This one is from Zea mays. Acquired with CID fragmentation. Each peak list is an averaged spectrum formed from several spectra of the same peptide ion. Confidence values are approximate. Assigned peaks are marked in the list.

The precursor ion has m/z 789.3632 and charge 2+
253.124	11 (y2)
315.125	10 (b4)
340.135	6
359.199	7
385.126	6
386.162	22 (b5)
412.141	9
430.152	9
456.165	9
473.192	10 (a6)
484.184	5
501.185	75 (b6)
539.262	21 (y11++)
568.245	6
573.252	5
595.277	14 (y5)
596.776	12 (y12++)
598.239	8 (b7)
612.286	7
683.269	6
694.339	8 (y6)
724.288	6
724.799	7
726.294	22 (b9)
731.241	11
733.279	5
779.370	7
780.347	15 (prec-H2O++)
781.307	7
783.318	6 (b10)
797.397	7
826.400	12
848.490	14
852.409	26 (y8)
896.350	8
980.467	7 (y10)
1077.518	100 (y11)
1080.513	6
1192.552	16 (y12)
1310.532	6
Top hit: AGDAADPGAGTVENVPH
Conf.: 99%
Calculated monoisotopic mass: 1576.7118 Da | Matched intensity: 69% | Bonds covered: 9 of 16 | Stretches of unproven order: A1-A4, G8-A9, E13-V15, P16-H17